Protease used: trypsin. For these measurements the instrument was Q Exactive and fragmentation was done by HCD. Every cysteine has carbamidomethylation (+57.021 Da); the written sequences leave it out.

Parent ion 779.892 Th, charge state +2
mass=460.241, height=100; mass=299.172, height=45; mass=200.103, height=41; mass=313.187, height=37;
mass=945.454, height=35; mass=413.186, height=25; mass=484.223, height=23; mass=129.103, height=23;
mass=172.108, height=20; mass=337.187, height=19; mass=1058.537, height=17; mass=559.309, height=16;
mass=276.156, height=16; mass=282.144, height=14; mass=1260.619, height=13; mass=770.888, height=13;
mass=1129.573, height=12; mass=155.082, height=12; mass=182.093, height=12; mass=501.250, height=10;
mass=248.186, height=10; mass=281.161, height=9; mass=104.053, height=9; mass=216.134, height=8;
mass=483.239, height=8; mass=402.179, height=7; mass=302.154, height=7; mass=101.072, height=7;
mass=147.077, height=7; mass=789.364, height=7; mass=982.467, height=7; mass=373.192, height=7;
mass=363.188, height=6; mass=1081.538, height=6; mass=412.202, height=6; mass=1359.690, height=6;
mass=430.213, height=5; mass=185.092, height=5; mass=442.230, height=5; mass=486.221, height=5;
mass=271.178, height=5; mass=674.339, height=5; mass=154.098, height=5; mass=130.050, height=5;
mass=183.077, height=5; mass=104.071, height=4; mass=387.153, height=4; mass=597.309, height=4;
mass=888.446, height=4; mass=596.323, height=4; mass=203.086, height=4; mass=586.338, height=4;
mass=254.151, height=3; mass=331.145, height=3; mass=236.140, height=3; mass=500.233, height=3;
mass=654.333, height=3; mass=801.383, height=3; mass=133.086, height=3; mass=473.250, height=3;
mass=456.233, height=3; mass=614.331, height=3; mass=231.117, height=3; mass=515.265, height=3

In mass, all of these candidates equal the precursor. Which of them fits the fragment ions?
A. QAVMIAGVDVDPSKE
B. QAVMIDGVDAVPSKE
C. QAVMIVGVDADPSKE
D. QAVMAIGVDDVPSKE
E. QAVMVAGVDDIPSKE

Selected: D, QAVMAIGVDDVPSKE.

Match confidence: almost certain, 99%
Peak assignments:
101.072: a1
104.053: imm M
130.050: y1-H2O
172.108: a2
182.093: b2-H2O
183.077: b2-NH3
185.092: int. PS
200.103: b2
203.086: int. MA
216.134: int. SK
231.117: int. VM
271.178: a3
276.156: y2
281.161: b3-H2O
282.144: b3-NH3
299.172: b3
302.154: int. AVM
313.187: int. PSK
363.188: y3
373.192: int. AVMA
387.153: int. GVDD
412.202: b4-H2O
413.186: b4-NH3
430.213: b4
442.230: y4-H2O
460.241: y4
483.239: b5-H2O
484.223: b5-NH3
501.250: b5
559.309: y5
586.338: a6
596.323: b6-H2O
597.309: b6-NH3
614.331: b6
654.333: b7-NH3
674.339: y6
770.888: parent-H2O++
789.364: y7
945.454: y9
982.467: b10-H2O
1058.537: y10
1081.538: b11-H2O
1129.573: y11
1260.619: y12
1359.690: y13